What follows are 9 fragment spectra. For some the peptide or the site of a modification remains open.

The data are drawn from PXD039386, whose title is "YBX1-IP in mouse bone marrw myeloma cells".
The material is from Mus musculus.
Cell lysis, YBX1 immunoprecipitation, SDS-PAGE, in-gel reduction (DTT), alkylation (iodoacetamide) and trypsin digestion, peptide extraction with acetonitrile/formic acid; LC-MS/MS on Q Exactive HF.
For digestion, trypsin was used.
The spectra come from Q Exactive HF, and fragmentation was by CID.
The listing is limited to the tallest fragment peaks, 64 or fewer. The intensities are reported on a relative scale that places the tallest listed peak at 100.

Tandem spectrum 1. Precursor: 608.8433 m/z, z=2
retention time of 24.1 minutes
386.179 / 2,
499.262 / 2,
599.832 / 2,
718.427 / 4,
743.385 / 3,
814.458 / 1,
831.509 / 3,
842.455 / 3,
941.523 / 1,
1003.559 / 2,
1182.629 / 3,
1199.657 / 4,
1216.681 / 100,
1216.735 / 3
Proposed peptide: (cam)-RGDLPFVVTR
Assignment confidence: about even, 50%
Competing matches: RGD(cam)LPFVVTR, less likely, 20%
The fragments leave the site open.
Marked peaks (first sequence): 718.427 = y6, 831.509 = y7, 1003.559 = y9, 386.179 = b3, 499.262 = b4, 743.385 = b6, 842.455 = b7, 941.523 = b8, 814.458 = a7, 1216.681 = precursor

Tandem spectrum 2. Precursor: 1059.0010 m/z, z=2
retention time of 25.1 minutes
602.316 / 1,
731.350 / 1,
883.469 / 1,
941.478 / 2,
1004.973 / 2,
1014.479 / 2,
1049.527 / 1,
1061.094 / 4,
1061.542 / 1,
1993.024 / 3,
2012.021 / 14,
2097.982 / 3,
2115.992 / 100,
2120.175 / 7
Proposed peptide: FGFLHEEELPYHNAAADR selected as M+1
Assignment confidence: about even, 60%
Marked peaks: 1014.479 = y9, 602.316 = b5, 731.350 = b6, 2115.992 = precursor

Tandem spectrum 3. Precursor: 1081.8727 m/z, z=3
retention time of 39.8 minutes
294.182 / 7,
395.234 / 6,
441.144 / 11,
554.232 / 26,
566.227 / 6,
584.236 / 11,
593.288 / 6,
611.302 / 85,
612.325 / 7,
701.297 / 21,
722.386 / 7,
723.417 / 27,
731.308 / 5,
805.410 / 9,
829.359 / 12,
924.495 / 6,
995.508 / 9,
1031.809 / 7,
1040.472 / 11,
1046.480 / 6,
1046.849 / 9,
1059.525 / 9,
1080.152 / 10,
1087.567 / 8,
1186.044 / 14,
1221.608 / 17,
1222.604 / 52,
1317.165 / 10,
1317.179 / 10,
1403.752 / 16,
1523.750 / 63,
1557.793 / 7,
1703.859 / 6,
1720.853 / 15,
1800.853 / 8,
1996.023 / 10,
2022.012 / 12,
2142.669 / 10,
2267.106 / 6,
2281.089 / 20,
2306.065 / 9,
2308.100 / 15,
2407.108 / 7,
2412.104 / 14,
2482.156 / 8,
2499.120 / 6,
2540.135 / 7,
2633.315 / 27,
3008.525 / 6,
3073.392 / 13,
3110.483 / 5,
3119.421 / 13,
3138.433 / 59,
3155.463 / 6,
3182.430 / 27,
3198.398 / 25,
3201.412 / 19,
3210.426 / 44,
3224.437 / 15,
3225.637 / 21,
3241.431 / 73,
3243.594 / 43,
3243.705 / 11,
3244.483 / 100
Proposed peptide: SETPPVPPPPPYLANYPGFPEN(deam)GTPGPPISR
Assignment confidence: about even, 55%
Marked peaks: 723.417 = y7, 1222.604 = y12, 1523.750 = y15, 1800.853 = y17, 2633.315 = y25, 1317.165 = y25(2+), 611.302 = b6, 805.410 = b8, 1557.793 = b15, 1720.853 = b16, 2022.012 = b19, 593.288 = b6-18, 1703.859 = b16-17, 3243.594 = precursor, 294.182 = int. PPV

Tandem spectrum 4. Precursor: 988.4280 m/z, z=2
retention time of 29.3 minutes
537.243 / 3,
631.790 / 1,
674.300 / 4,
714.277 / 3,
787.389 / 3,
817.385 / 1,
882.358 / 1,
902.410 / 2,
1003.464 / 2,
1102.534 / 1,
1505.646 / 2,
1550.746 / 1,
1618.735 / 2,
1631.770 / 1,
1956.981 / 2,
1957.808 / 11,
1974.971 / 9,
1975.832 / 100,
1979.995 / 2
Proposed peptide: C(pyrocam)VDINEC(cam)VTDLHTC(cam)TR
Assignment confidence: about even, 40%
Marked peaks: 537.243 = y4, 674.300 = y5, 787.389 = y6, 902.410 = y7, 1003.464 = y8, 1102.534 = y9, 631.790 = y10(2+), 1505.646 = y12, 1618.735 = y13, 714.277 = b6, 1975.832 = precursor

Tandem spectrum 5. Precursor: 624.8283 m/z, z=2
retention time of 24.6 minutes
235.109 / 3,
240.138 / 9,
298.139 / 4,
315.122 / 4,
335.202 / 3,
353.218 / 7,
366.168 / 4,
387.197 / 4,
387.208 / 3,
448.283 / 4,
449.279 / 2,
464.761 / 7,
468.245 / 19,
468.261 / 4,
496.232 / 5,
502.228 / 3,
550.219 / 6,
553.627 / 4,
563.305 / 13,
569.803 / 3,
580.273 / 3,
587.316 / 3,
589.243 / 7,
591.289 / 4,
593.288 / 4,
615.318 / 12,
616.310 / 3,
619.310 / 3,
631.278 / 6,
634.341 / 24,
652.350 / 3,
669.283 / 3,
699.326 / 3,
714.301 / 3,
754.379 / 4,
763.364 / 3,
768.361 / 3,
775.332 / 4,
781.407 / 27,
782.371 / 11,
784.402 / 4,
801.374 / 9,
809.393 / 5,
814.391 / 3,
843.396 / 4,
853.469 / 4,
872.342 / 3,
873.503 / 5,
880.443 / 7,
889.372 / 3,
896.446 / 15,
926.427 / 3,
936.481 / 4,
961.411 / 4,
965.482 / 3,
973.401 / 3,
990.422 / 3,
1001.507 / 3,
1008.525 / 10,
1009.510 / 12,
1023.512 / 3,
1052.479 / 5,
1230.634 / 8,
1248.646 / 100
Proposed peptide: (pyro)-EKIDFADTVTK
Assignment confidence: more likely than not, 75%
Marked peaks: 448.283 = y4, 563.305 = y5, 634.341 = y6, 781.407 = y7, 896.446 = y8, 1009.510 = y9, 240.138 = b2, 353.218 = b3, 468.245 = b4, 615.318 = b5, 801.374 = b7, 1001.507 = b9, 335.202 = b3-18, 587.316 = a5, 616.310 = precursor-17(2+), 1248.646 = precursor

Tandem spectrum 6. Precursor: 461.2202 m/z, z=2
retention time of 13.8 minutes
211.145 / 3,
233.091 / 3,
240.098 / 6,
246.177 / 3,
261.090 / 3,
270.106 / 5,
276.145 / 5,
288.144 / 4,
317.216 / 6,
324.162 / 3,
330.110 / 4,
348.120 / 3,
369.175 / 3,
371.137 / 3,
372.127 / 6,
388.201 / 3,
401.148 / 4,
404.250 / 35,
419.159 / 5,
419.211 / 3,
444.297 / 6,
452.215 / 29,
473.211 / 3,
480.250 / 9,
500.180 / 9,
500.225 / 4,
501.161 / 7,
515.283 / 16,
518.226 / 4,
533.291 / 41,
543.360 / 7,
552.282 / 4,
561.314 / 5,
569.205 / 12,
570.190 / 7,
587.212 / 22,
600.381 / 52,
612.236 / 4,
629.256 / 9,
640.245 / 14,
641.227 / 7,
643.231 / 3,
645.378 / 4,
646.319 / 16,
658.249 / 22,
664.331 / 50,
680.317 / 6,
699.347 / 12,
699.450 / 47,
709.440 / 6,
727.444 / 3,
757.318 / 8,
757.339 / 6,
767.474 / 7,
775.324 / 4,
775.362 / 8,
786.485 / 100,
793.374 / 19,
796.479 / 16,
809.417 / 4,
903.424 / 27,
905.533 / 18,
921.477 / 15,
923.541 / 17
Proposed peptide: QEMESAVK
Assignment confidence: almost certain, 99%
Modifications: none; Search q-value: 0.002; Termini: one end was not made by the enzyme; Stretches of unproven order: none
Marked peaks: 246.177 = y2, 317.216 = y3, 404.250 = y4, 533.291 = y5, 664.331 = y6, 793.374 = y7, 775.324 = b7, 515.283 = y5-18, 646.319 = y6-18, 324.162 = y6-17(2+), 775.362 = y7-18, 240.098 = b2-18, 371.137 = b3-18, 372.127 = b3-17, 500.180 = b4-18, 501.161 = b4-17, 587.212 = b5-18, 658.249 = b6-18, 757.318 = b7-18, 452.215 = precursor-18(2+), 330.110 = int. MES-18, 348.120 = int. MES, 419.159 = int. MESA

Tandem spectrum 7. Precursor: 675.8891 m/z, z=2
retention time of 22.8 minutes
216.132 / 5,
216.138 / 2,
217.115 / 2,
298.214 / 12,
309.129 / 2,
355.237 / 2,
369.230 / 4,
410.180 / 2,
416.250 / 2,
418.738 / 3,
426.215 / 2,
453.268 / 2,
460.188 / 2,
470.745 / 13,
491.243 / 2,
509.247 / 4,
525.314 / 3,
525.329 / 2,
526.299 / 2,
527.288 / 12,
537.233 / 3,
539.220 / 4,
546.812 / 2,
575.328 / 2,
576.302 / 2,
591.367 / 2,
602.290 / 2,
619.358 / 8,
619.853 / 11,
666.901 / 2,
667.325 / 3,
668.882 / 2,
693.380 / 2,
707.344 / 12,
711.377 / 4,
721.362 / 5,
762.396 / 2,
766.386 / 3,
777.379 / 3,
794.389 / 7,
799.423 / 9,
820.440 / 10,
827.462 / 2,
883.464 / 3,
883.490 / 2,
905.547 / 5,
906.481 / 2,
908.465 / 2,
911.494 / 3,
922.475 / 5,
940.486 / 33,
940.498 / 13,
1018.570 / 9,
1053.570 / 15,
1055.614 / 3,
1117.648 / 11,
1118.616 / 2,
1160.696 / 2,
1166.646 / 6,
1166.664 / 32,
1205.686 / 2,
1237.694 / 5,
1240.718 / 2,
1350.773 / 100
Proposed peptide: LAILGIH(cam)NEVSK
Assignment confidence: more likely than not, 70%
Marked peaks: 576.302 = y5, 883.464 = y7, 940.486 = y8, 470.745 = y8(2+), 1053.570 = y9, 527.288 = y9(2+), 1166.646 = y10, 1237.694 = y11, 619.358 = y11(2+), 298.214 = b3, 1018.570 = b9, 1117.648 = b10, 216.132 = y2-18, 217.115 = y2-17, 922.475 = y8-18, 1350.773 = precursor, 355.237 = int. AILG

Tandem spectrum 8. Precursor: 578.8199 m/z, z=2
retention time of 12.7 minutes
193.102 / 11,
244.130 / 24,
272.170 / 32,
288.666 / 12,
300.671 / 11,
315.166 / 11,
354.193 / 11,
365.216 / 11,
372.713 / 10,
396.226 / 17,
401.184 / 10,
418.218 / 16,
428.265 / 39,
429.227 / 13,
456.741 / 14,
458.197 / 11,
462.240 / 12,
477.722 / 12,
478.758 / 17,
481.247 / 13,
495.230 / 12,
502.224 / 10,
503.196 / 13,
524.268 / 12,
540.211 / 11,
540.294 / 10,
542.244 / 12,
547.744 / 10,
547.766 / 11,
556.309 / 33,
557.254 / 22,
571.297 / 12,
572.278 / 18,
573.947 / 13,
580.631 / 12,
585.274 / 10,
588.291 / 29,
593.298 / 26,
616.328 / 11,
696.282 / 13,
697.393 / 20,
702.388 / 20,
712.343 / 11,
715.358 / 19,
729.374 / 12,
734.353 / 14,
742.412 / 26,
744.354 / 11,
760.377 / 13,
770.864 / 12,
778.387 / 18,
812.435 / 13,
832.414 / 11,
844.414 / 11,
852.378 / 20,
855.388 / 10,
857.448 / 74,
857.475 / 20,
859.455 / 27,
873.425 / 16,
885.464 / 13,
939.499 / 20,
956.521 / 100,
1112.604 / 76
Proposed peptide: SIVDK(cam)EGVPR
Assignment confidence: about even, 45%
Competing matches: SIVDKE(cam)GVPR, less likely, 25%
The fragments leave the site open.
Marked peaks (first sequence): 272.170 = y2, 428.265 = y4, 742.412 = y6, 857.448 = y7, 429.227 = y7(2+), 956.521 = y8, 478.758 = y8(2+), 300.671 = b5(2+), 729.374 = b6, 885.464 = b8, 939.499 = y8-17, 712.343 = b6-17, 857.475 = a8

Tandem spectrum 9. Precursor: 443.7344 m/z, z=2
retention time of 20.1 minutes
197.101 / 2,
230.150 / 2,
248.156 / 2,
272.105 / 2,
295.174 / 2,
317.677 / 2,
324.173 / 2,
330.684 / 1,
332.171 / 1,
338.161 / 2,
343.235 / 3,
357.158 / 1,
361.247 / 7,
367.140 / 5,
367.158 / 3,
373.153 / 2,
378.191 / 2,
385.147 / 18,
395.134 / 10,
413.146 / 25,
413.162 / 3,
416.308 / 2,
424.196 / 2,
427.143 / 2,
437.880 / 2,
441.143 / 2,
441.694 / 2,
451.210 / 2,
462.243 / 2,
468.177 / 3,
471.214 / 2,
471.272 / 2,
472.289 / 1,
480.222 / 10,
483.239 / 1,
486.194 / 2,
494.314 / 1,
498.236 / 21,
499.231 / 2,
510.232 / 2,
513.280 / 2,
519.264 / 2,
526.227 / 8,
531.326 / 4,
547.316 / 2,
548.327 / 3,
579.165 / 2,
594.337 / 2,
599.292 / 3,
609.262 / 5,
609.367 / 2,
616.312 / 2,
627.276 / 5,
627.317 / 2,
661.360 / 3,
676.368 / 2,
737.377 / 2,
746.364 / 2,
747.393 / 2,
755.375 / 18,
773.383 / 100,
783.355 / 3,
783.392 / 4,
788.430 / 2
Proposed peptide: IN(-nh3)EWLTK
Assignment confidence: about even, 60%
Marked peaks: 248.156 = y2, 361.247 = y3, 547.316 = y4, 676.368 = y5, 773.383 = y6, 526.227 = b4, 230.150 = y2-18, 343.235 = y3-18, 755.375 = y6-18, 378.191 = y6-18(2+), 498.236 = a4, 395.134 = int. N(-nh3)EW-18, 413.146 = int. N(-nh3)EW